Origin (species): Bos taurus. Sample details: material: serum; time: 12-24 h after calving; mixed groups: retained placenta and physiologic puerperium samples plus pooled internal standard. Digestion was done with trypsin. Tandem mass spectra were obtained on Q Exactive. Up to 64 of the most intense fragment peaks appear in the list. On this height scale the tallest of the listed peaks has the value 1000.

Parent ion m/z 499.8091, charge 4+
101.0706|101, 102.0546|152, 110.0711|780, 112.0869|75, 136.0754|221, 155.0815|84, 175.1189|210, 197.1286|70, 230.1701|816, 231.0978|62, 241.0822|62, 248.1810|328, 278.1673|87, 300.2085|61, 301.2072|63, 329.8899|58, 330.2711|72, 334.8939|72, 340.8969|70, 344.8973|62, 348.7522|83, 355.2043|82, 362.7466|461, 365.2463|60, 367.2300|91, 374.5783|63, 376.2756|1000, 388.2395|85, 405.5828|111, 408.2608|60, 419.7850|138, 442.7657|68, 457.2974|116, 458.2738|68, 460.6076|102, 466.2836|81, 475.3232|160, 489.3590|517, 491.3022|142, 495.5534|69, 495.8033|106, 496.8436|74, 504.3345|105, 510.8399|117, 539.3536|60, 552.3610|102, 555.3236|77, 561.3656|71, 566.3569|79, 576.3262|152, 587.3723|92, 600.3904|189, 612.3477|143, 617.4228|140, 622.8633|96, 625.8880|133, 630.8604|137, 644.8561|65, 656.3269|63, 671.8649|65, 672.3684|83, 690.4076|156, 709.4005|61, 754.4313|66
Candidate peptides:
#1 HK[TMT6plex]PK[TMT6plex]ATEEQLK[TMT6plex], 99%
PTMs: a TMT 6/10/11-plex tag on K2, a TMT 6/10/11-plex tag on K4 and a TMT 6/10/11-plex tag on K11
Theoretical neutral mass: 1995.2085 Da
Precursor error: -0.6 ppm
Bond coverage: 7 of 10
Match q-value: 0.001
Source protein: Albumin (ALB, P02769)
Protein positions: 558-568
Taxon: Bos taurus
Residues whose order the peaks leave open: H1-K4
Peak labels:
m/z 376.2756: y1 +K[TMT6plex]
m/z 489.3590: y2 +L
m/z 617.4228: y3 +Q
m/z 475.3232: b4^2+
m/z 510.8399: b5^2+ +A
m/z 340.8969: b5^3+
m/z 561.3656: b6^2+ +T
m/z 374.5783: b6^3+
m/z 625.8880: b7^2+ +E
m/z 690.4076: b8^2+ +E
m/z 460.6076: b8^3+
m/z 754.4313: b9^2+ +Q
m/z 600.3904: y3-NH3
m/z 552.3610: b6-H2O^2+
m/z 495.5534: parent-NH3^4+
m/z 101.0706: imm Q
m/z 102.0546: imm E
m/z 110.0711: imm H
m/z 230.1701: tag ion
m/z 495.8033: parent-NH3^4+ M+1